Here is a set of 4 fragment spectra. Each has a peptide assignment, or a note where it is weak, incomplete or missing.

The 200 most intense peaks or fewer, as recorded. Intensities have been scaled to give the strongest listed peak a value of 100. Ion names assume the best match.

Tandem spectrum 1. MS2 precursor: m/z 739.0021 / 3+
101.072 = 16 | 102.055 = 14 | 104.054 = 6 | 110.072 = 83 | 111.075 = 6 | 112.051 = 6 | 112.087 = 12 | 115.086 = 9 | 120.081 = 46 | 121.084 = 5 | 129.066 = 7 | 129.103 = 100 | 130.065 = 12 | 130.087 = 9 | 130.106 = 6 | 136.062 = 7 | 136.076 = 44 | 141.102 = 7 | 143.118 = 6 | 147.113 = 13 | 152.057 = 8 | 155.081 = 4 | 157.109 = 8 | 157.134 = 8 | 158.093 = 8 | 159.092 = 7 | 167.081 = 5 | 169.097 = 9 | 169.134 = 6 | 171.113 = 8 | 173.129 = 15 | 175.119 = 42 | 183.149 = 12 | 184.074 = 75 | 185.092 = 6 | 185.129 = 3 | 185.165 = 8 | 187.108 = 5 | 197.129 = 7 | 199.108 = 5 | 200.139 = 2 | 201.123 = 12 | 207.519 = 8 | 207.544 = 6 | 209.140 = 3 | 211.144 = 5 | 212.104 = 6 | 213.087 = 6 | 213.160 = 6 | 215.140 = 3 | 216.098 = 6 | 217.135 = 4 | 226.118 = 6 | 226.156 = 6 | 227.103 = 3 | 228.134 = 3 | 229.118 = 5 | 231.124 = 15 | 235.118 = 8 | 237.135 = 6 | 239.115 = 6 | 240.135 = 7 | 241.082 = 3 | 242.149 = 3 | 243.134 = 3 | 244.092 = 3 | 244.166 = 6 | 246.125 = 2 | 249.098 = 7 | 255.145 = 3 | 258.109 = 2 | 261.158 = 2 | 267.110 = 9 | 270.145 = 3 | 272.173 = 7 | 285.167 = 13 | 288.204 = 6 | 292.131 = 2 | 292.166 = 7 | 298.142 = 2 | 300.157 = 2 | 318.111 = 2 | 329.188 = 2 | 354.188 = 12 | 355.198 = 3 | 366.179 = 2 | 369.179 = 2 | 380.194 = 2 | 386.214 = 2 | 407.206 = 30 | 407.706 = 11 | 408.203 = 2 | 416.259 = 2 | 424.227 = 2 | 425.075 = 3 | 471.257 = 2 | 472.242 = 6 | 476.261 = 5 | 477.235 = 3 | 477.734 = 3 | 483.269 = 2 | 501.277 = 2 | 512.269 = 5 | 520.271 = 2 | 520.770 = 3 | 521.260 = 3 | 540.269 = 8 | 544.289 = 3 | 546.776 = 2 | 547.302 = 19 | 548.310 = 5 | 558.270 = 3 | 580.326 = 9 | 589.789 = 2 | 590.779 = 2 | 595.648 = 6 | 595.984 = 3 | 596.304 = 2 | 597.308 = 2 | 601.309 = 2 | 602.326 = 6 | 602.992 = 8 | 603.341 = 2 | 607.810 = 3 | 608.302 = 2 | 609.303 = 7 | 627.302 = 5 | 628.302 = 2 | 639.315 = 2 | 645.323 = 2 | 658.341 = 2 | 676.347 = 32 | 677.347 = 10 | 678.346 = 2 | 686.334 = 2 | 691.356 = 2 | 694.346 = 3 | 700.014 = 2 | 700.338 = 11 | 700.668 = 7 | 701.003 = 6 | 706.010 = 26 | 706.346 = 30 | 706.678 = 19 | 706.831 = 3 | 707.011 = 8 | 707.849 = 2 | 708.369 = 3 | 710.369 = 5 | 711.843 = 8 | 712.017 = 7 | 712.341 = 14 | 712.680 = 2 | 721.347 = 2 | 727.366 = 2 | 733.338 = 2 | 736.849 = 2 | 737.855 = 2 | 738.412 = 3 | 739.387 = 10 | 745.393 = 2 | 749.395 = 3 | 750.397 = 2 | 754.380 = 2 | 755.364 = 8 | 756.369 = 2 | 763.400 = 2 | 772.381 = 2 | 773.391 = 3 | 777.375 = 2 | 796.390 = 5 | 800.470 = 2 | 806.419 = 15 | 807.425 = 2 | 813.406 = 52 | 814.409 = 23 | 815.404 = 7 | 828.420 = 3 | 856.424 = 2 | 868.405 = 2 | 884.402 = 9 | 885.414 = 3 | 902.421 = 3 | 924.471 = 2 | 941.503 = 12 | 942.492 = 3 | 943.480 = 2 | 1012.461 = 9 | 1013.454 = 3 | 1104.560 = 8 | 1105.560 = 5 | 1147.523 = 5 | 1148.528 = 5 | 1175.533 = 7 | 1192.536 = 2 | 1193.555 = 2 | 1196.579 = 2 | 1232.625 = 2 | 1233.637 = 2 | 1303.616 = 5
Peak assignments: 175.119 -> y1+, 288.204 -> y2+, 416.259 -> y3+, 547.302 -> y4+, 676.347 -> y5+, 813.406 -> y6+, 407.206 -> y6++, 941.503 -> y7+, 471.257 -> y7++, 1104.560 -> y8+, 1232.625 -> y9+, 285.167 -> b2+, 157.109 -> y1-H2O+, 158.093 -> y1-NH3+, 658.341 -> y5-H2O+, 924.471 -> y7-NH3+, 607.810 -> y9-H2O++, 608.302 -> y9-NH3++, 736.849 -> y11-NH3++, 354.188 -> b3-H3PO4+, 540.269 -> b4-H3PO4+, 627.302 -> b5-H3PO4+, 755.364 -> b6-H3PO4+, 884.402 -> b7-H3PO4+, 1012.461 -> b8-H3PO4+, 1175.533 -> b9-H3PO4+, 1303.616 -> b10-H3PO4+, 706.010 -> p-H3PO4+++, 558.270 -> internal-YKHE, 101.072 -> imm(Q), 102.055 -> imm(E), 104.054 -> imm(M), 110.072 -> imm(H), 112.087 -> imm(R-NH3), 136.076 -> imm(Y), 159.092 -> imm(W), 111.075 -> imm(H) iso1, 407.706 -> y6++ iso1, 548.310 -> y4+ iso1, 628.302 -> b5-H3PO4+ iso1, 677.347 -> y5+ iso1, 678.346 -> y5+ iso2, 706.346 -> p-H3PO4+++ iso1, 706.678 -> p-H3PO4+++ iso2, 707.011 -> p-H3PO4+++ iso3, 756.369 -> b6-H3PO4+ iso1, 814.409 -> y6+ iso1, 1105.560 -> y8+ iso1, 1233.637 -> y9+ iso1
Sequence: RQS[Phospho]WSQEQYKHEMQLR at M+1
ID confidence: fairly high, 85%
Alternatives: RQSWS[Phospho]QEQYKHEMQLR at M+1, very low, 10%
Localization is not certain.
Modified residues: phosphorylation on S3
Monoisotopic mass: 2212.9837 Da
Neutral mass: 2213.984 Da (M+1 peak)
Residues the ladder does not order: R1-Q2, S3-E7

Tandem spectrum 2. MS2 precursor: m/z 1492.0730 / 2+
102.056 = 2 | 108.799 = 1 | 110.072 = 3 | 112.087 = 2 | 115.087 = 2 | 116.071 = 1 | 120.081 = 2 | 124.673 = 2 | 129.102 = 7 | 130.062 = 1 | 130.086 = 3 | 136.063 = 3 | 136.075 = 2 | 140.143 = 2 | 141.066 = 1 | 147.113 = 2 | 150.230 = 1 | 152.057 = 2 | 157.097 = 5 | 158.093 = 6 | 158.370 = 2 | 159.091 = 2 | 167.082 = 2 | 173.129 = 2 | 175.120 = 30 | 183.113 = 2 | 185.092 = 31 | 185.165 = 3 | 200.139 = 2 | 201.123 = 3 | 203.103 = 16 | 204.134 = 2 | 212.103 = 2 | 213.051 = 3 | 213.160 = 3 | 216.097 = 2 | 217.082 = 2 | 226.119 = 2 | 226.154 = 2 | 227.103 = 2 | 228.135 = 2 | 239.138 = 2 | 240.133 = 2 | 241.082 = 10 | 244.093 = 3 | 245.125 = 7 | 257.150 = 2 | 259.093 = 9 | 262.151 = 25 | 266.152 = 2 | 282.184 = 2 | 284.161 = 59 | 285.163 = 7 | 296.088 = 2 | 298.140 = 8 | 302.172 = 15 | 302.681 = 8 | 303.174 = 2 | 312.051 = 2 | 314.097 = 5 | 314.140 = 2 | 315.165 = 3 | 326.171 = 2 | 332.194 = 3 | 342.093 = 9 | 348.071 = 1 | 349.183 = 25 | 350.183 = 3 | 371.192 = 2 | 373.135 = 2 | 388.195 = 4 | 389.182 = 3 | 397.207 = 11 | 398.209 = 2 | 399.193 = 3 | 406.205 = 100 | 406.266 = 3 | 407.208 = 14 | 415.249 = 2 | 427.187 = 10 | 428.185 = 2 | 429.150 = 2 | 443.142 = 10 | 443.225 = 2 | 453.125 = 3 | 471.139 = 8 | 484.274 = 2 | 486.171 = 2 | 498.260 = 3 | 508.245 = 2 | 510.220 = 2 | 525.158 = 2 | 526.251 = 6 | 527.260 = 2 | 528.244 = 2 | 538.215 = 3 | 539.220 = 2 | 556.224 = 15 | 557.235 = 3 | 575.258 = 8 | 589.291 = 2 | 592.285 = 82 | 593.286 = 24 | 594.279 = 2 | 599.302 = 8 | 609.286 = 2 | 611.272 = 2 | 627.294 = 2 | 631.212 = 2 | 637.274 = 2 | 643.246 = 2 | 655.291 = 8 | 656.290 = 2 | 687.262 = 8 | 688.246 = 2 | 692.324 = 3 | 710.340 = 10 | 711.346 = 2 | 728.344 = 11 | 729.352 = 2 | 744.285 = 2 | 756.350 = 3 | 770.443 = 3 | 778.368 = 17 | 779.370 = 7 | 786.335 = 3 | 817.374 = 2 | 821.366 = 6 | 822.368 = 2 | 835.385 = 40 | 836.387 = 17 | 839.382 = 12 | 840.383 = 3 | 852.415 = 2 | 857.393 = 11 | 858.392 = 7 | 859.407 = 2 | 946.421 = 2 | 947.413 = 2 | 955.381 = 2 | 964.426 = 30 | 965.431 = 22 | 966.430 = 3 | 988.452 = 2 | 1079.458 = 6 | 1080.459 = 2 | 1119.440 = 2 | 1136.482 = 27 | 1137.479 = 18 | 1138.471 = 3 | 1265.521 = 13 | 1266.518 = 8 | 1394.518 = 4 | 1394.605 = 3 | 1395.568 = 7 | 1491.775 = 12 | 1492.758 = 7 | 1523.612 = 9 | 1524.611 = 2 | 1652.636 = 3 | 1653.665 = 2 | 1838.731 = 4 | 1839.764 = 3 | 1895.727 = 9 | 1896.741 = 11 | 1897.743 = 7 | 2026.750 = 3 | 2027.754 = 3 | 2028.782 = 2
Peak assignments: 175.120 -> y1+, 262.151 -> y2+, 349.183 -> y3+, 406.205 -> y4+, 592.285 -> y5+, 778.368 -> y6+, 835.385 -> y7+, 964.426 -> y8+, 1079.458 -> y9+, 1136.482 -> y10+, 1265.521 -> y11+, 1523.612 -> y13+, 1652.636 -> y14+, 1838.731 -> y16+, 1895.727 -> y17+, 2026.750 -> y18+, 203.103 -> b2+, 302.172 -> b3+, 415.249 -> b4+, 955.381 -> b8+, 158.093 -> y1-NH3+, 245.125 -> y2-NH3+, 388.195 -> y4-H2O+, 389.182 -> y4-NH3+, 575.258 -> y5-NH3+, 817.374 -> y7-H2O+, 946.421 -> y8-H2O+, 1119.440 -> y10-NH3+, 185.092 -> b2-H2O+, 284.161 -> b3-H2O+, 484.274 -> b5-H3PO4+, 599.302 -> b6-H3PO4+, 728.344 -> b7-H3PO4+, 857.393 -> b8-H3PO4+, 173.129 -> internal-TV-CO, 183.113 -> internal-TV-H2O, 185.165 -> internal-VL-CO, 201.123 -> internal-TV, 213.160 -> internal-VL, 241.082 -> internal-EE-H2O, 244.093 -> internal-GGE, 259.093 -> internal-EE, 373.135 -> internal-GGEE, 525.158 -> internal-LS[Phospho]DE, 102.056 -> imm(E), 112.087 -> imm(R-NH3), 159.091 -> imm(W), 285.163 -> b3-H2O+ iso1, 303.174 -> b3+ iso1, 350.183 -> y3+ iso1, 407.208 -> y4+ iso1, 593.286 -> y5+ iso1, 729.352 -> b7-H3PO4+ iso1, 779.370 -> y6+ iso1, 836.387 -> y7+ iso1, 858.392 -> b8-H3PO4+ iso1, 965.431 -> y8+ iso1, 966.430 -> y8+ iso2, 1080.459 -> y9+ iso1, 1137.479 -> y10+ iso1, 1266.518 -> y11+ iso1, 1524.611 -> y13+ iso1, 1896.741 -> y17+ iso1, 1897.743 -> y17+ iso2, 2027.754 -> y18+ iso1
Sequence: TTVLS[Phospho]DEEMGGEEEEEGDEGWWGSSR at M+2
ID confidence: high, 99%
Modified residues: phosphorylation on S5
Monoisotopic mass: 2980.1230 Da
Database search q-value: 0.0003
Neutral mass: 2982.131 Da (M+2 peak)
Residues the ladder does not order: S5-E8, G11-E12

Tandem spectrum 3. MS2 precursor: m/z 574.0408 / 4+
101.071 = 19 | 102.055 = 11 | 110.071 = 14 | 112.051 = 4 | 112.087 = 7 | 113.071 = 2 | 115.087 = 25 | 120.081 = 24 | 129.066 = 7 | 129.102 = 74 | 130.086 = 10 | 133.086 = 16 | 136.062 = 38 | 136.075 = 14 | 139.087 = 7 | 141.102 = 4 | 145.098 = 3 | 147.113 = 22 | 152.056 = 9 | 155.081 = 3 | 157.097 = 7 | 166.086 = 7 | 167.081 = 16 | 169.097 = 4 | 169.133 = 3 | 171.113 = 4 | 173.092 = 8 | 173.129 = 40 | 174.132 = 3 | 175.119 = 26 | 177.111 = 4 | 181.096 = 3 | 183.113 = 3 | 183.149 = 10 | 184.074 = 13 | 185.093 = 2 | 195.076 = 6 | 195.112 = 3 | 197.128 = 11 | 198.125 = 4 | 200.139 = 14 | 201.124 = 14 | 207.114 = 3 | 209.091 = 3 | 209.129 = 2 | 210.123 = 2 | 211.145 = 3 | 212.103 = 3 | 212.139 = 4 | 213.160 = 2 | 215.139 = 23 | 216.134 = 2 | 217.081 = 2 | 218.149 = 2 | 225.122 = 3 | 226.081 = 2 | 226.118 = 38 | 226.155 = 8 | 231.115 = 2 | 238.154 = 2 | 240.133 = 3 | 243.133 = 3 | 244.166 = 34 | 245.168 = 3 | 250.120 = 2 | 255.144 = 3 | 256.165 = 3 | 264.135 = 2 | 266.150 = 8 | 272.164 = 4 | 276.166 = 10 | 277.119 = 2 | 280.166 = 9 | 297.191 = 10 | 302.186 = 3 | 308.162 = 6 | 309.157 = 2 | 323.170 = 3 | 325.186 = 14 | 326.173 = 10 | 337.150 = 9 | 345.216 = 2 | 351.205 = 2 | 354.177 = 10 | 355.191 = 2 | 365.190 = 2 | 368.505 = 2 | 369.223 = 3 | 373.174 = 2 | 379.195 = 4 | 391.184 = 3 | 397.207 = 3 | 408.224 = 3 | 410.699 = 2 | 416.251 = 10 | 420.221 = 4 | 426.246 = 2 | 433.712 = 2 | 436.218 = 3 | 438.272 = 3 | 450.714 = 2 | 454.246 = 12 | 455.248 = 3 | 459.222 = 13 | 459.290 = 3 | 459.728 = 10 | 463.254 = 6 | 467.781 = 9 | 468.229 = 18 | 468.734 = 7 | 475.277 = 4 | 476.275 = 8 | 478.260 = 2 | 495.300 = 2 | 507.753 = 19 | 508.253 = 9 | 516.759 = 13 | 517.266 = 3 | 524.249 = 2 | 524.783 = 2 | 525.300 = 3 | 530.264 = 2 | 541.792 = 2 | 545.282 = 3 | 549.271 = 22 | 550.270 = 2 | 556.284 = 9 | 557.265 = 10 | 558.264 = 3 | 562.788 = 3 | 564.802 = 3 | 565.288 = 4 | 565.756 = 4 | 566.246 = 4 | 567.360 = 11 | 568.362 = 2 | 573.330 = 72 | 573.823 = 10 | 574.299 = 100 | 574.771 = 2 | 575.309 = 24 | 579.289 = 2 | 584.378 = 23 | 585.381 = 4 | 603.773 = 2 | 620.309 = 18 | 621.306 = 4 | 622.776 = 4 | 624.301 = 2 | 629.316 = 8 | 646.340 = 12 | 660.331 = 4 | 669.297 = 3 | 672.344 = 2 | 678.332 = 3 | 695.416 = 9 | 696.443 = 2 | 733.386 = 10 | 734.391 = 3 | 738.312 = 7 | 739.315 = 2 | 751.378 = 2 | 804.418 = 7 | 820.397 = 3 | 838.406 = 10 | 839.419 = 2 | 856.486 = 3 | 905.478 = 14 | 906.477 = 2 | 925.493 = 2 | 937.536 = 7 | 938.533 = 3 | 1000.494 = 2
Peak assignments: 147.113 -> y1+, 244.166 -> y2+, 345.216 -> y3+, 695.416 -> y6+, 200.139 -> b2+, 564.802 -> b11++, 629.316 -> b12++, 129.102 -> y1-H2O+, 130.086 -> y1-NH3+, 226.155 -> y2-H2O+, 183.113 -> b2-NH3+, 525.300 -> b6-NH3+, 556.284 -> b11-NH3++, 620.309 -> b12-H2O++, 102.055 -> imm(E), 112.087 -> imm(R-NH3), 136.075 -> imm(Y), 245.168 -> y2+ iso1
Sequence: KATGIASRLDDEY[Phospho]PRPPTPK at M+1
ID confidence: very low, 35%
Alternatives: KATGIASRLDDEYPRPPT[Phospho]PK at M+1, very low, 15%; KATGIAS[Phospho]RLDDEYPRPPTPK at M+1, very low, 15%; KAT[Phospho]GIASRLDDEYPRPPTPK at M+1, very low, 5%; none of these, very low, 30%
Localization is not certain.
Neutral mass: 2292.134 Da (M+1 peak)

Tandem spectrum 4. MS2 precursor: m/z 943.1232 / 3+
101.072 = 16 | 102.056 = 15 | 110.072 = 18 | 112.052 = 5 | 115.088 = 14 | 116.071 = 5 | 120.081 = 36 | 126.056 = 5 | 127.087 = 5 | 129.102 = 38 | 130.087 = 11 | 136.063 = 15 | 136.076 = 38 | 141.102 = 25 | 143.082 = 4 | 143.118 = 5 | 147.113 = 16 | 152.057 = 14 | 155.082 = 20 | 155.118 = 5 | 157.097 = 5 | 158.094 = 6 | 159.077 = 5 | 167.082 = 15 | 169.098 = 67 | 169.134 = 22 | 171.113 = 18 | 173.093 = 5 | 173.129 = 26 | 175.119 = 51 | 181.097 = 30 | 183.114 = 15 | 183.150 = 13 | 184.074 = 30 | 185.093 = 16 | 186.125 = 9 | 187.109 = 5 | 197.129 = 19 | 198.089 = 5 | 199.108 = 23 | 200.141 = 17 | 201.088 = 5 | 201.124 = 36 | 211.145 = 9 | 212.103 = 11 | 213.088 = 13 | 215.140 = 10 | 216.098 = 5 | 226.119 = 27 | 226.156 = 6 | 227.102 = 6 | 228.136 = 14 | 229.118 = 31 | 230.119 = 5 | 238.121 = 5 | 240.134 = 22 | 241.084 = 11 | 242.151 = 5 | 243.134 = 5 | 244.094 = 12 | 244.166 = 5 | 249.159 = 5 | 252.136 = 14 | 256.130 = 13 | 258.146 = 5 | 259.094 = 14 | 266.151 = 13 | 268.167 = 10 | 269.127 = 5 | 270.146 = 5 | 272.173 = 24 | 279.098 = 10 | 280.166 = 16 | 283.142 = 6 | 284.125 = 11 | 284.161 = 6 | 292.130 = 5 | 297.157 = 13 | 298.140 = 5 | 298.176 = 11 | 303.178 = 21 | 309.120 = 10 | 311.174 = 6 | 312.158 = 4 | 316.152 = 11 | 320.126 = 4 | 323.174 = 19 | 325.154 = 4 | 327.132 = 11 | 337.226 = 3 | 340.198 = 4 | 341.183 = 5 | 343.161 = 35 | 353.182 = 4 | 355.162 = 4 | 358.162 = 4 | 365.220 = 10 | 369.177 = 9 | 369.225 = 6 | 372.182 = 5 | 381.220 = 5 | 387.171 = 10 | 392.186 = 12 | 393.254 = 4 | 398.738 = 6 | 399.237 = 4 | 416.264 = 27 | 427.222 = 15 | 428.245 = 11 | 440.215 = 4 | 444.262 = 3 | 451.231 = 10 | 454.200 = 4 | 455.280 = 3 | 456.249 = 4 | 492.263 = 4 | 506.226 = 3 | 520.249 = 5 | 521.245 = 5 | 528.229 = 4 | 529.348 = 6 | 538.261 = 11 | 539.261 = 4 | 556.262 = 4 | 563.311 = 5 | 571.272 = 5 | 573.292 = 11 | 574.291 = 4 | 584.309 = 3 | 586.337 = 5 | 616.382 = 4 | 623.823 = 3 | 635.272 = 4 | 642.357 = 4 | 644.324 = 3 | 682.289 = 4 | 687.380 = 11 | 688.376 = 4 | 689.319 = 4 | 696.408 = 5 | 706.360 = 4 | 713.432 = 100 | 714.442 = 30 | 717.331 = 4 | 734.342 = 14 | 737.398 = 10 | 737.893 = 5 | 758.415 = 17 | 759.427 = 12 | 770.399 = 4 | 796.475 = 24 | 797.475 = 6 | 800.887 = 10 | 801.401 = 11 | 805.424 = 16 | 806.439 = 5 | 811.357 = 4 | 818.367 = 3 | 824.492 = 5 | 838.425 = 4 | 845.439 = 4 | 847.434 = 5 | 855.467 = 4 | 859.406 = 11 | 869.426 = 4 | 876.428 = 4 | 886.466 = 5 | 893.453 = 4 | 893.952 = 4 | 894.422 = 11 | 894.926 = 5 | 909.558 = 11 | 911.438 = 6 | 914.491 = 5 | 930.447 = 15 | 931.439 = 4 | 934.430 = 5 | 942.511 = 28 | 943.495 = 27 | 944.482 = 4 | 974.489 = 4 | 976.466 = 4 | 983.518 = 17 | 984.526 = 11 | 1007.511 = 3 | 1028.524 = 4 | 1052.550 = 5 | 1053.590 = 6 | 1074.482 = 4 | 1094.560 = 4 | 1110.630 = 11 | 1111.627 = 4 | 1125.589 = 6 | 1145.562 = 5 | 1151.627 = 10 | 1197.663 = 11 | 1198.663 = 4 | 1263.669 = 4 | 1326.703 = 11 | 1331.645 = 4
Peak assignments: 175.119 -> y1+, 303.178 -> y2+, 416.264 -> y3+, 529.348 -> y4+, 616.382 -> y5+, 713.432 -> y6+, 1094.560 -> y9+, 229.118 -> b2+, 343.161 -> b3+, 456.249 -> b4+, 571.272 -> b5+, 734.342 -> b6+, 847.434 -> b7+, 976.466 -> b8+, 158.094 -> y1-NH3+, 696.408 -> y6-NH3+, 796.475 -> y7-H3PO4+, 876.428 -> y7-H2O+, 398.738 -> y7-H3PO4++, 909.558 -> y8-H3PO4+, 455.280 -> y8-H3PO4++, 1053.590 -> y10-H3PO4+, 1110.630 -> y11-H3PO4+, 1197.663 -> y12-H3PO4+, 1326.703 -> y13-H3PO4+, 325.154 -> b3-H2O+, 201.124 -> a2+, 240.134 -> internal-GSL-H2O, 258.146 -> internal-GSL, 280.166 -> internal-PTV-H2O, 298.140 -> internal-VES-H2O, 298.176 -> internal-PTV, 316.152 -> internal-VES, 427.222 -> internal-EPTV, 506.226 -> internal-NIDY, 101.072 -> imm(Q), 102.056 -> imm(E), 136.076 -> imm(Y), 230.119 -> b2+ iso1, 399.237 -> y7-H3PO4++ iso1, 714.442 -> y6+ iso1, 797.475 -> y7-H3PO4+ iso1, 1111.627 -> y11-H3PO4+ iso1, 1198.663 -> y12-H3PO4+ iso1
Sequence: VENIDYIEEPTVESGGSLT[Phospho]PSLIQR at M+1
ID confidence: fairly high, 95%
Modified residues: phosphorylation on T19
Monoisotopic mass: 2825.3372 Da
Neutral mass: 2826.348 Da (M+1 peak)
Residues the ladder does not order: V1-E2, E9-G16, S17-T19

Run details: Taxon: Neurospora crassa. Conditions of this sample: strain: FGSC 2489; genotype: wild type; medium: Vogel's salts, pre-grown on 2% sucrose; treatment: D-galacturonic acid + L-rhamnose; dose: 1 mM each; time: 2 minute; extract: IMAC phosphopeptide enrichment. Digestion of the proteins employed trypsin. Note that the instrument was Q Exactive.